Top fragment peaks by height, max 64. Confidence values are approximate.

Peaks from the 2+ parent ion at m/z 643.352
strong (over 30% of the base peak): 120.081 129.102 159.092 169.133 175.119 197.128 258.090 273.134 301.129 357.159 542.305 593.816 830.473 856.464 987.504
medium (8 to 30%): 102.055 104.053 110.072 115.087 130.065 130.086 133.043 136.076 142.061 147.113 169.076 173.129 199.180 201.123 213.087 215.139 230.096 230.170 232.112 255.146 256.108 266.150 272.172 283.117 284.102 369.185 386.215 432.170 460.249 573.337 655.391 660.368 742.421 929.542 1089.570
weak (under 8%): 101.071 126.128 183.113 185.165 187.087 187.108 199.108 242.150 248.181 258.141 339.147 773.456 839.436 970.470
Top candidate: VPC(cam)VGLSIGVER (confidence 0.99)
Chemical formula: C55H96N16O17S; Calculated mass: 1284.6860 Da; Intensity explained: 28%; Backbone bonds with an ion: 9 of 11; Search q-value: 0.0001; Observed mass: 1284.689 Da; Order not shown by the fragments: G9-E11
Peaks accounted for: 102.055: immonium E, 133.043: immonium C(cam), 169.133: a2, 175.119: y1, 197.128: b2, 339.147: b3-H2O, 357.159: b3, 460.249: y4, 573.337: y5, 593.816: y11++, 660.368: y6, 773.456: y7, 830.473: y8, 929.542: y9, 1089.570: y10

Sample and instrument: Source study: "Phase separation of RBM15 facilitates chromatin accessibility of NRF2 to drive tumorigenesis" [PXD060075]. Sample organism: Homo sapiens. Sample conditions: extract: immunoprecipitate, in-gel digest. The proteins were cleaved with trypsin. Data were collected with HCD fragmentation on Q Exactive.